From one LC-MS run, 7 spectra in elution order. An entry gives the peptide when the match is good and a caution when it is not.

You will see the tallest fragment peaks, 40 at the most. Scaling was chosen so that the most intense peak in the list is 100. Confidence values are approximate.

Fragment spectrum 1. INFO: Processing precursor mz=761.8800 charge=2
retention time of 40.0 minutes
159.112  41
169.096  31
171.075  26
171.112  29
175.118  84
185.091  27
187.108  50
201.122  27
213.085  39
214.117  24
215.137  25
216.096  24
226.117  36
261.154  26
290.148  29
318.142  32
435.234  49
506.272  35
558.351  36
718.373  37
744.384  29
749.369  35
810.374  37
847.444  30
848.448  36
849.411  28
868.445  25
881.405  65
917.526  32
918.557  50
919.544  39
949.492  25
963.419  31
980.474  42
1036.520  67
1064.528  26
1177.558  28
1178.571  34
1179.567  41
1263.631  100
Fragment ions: y1 = 175.118; y7 = 810.374; y8 = 881.405; y9 = 980.474; y12 = 1263.631
Sequence: [Carbamidomethyl]-TTPSVVAFTNSGER, probability 35%
Precursor neutral mass: 1521.745 Da

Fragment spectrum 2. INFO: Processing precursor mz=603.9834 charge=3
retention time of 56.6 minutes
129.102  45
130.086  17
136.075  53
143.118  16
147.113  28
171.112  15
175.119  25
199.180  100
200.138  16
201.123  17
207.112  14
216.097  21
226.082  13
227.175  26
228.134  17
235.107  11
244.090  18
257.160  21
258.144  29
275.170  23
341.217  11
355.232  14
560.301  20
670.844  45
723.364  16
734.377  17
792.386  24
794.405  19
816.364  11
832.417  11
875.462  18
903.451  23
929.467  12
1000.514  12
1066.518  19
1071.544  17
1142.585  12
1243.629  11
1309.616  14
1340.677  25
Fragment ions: nothing assigned
Sequence: no confident match
Precursor neutral mass: 1808.928 Da

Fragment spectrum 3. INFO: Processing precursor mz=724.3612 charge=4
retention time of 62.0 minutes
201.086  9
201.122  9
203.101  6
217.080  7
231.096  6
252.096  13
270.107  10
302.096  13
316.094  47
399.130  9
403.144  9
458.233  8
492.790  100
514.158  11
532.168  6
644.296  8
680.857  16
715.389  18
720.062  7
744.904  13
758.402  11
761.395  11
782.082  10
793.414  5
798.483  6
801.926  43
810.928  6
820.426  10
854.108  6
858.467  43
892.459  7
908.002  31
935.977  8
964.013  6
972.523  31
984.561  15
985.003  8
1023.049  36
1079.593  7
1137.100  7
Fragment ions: int(TE-CO) = 203.101; int(TD) = 217.080; int(TE) = 231.096; b3-CH4SO = 270.107; int(DAD) = 302.096; b3-H2O = 316.094; int(TDAD) = 403.144; y8²⁺ = 492.790; b5-H2O = 532.168; y11²⁺ = 680.857; y6 = 715.389; y18³⁺ = 720.062; y12²⁺ = 744.904; y19³⁺ = 758.402; y20³⁺ = 782.082; y13-NH3²⁺ = 793.414; y13²⁺ = 801.926; y21³⁺ = 820.426; y22³⁺ = 854.108; y14²⁺ = 858.467; y15²⁺ = 908.002; y16-NH3²⁺ = 964.013; y16²⁺ = 972.523; y17²⁺ = 1023.049; y18²⁺ = 1079.593; y19²⁺ = 1137.100
Sequence: EGM[Oxidation]TDADLTEVINKNFDLRPGC[Carbamidomethyl]IIR isolated at M+1, probability 99%
PTMs: oxidation on M3 and carbamidomethylation on C22
Elemental formula: C122H201N35O42S2
Monoisotopic mass: 2892.4110 Da
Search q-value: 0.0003
Source protein: S-adenosylmethionine synthase (PHATRDRAFT_bd913, B7S466)
Location: 327-351
Precursor neutral mass: 2893.416 Da (M+1 peak)

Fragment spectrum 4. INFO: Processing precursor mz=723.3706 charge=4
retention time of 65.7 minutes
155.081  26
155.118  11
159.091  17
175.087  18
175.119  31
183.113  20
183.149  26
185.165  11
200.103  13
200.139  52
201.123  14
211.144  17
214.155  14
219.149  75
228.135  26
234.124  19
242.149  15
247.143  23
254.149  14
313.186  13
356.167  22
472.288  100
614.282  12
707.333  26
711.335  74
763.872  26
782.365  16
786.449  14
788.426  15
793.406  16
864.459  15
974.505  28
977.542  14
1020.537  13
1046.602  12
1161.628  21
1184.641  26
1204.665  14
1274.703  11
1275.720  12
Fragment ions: y1 = 175.119; a2 = 200.139; b2 = 228.135; int(PGV) = 254.149; int(QLA) = 313.186; y7²⁺ = 356.167; y6 = 614.282; b12²⁺ = 707.333; y7 = 711.335; b13²⁺ = 763.872; y8 = 782.365
Sequence: NLPGVELC[Carbamidomethyl]C[Carbamidomethyl]VDRLNLLQLAPGGHMGR isolated at M+1, probability 60%; alternatively NLPGVELC[Carbamidomethyl]C[Carbamidomethyl]VDRLN[Deamidated]LLQLAPGGHMGR, probability 20%; alternatively NLPGVELC[Carbamidomethyl]C[Carbamidomethyl]VDRLNLLQ[Deamidated]LAPGGHMGR, probability 5%
Precursor neutral mass: 2889.453 Da (M+1 peak)

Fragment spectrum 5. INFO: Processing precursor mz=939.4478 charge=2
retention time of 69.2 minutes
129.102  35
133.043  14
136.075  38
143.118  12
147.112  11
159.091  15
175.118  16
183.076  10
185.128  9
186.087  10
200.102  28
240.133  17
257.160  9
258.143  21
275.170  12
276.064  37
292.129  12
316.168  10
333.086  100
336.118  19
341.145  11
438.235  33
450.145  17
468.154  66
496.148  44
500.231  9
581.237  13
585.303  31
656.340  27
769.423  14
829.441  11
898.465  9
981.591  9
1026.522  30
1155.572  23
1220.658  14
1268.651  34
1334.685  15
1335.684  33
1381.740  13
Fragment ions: y1-H2O = 129.102; a1 = 133.043; immonium Y = 136.075; y1 = 147.112; int(LA) = 185.128; y2-H2O = 257.160; y2-NH3 = 258.143; y2 = 275.170; b2 = 276.064; int(YQ) = 292.129; b3 = 333.086; int(DGY) = 336.118; y3 = 438.235; a4 = 468.154; b4 = 496.148; y4 = 585.303; y5 = 656.340; y6 = 769.423; y7 = 898.465; y9 = 1026.522; y10 = 1155.572; y11 = 1268.651; y12 = 1381.740
Sequence: C[Carbamidomethyl]DGYILEGAELAFYQK isolated at M+1, probability 99%
PTMs: carbamidomethylation on C1
Elemental formula: C85H125N19O27S
Monoisotopic mass: 1875.8713 Da
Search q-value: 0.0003
Source protein: 40S ribosomal protein S8 (PTTT1_LOCUS1845, A0A8J9SD94)
Location: 185-200
Precursor neutral mass: 1876.881 Da (M+1 peak)

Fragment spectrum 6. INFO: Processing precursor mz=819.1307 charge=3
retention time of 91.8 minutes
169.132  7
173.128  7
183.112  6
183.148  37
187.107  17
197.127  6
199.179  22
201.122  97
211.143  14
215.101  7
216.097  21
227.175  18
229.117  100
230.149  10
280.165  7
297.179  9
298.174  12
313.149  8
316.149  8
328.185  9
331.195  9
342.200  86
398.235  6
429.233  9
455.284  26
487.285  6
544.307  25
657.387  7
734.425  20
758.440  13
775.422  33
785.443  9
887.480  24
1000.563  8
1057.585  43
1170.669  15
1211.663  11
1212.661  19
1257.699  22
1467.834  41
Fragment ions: nothing assigned
Sequence: none found
Precursor neutral mass: 2454.370 Da

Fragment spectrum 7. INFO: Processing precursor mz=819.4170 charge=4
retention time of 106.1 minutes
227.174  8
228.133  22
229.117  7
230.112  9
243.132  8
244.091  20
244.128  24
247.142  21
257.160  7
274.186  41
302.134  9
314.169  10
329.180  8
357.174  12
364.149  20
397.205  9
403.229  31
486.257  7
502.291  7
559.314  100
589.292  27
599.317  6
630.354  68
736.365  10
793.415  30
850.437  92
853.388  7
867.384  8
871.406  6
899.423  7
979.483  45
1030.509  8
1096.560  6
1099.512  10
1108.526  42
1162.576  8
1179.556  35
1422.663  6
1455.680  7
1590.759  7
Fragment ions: int(LL) = 227.174; int(LN) = 228.133; int(VE) = 229.117; int(EL) = 243.132; int(NE) = 244.091; b2 = 247.142; y2-NH3 = 257.160; y2 = 274.186; int(TAE) = 302.134; int(AEL) = 314.169; int(ELN) = 357.174; int(YAE) = 364.149; y7²⁺ = 397.205; y3 = 403.229; y4 = 502.291; y5 = 559.314; b6 = 589.292; y6 = 630.354; b7 = 736.365; y7 = 793.415; y8 = 850.437; b8 = 899.423; y9 = 979.483; b10 = 1099.512; y10 = 1108.526; y11 = 1179.556; b13 = 1455.680
Sequence: FVADGVFYAELNELLTAELAEEGYAGVEVR, probability 90%
PTMs: none
Elemental formula: C149H224N34O49
Monoisotopic mass: 3273.6081 Da
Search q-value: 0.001
Source protein: 40S ribosomal protein S3 (PTTT1_LOCUS48899, A0A8J9X6S6)
Location: 7-36
Precursor neutral mass: 3273.639 Da

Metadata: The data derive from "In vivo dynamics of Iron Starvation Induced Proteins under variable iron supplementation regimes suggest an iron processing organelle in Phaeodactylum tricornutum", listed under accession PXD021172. Sample organism: Phaeodactylum tricornutum. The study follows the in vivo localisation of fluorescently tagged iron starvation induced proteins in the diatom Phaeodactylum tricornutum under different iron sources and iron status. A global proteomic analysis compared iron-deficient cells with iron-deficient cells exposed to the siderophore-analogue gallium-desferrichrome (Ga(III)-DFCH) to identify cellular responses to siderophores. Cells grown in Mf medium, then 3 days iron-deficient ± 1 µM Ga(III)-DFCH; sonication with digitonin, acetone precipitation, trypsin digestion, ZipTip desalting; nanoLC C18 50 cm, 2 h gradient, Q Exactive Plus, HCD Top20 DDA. The sample: material: cells. Proteolytic enzyme: trypsin. Analysis was carried out on Q Exactive Plus.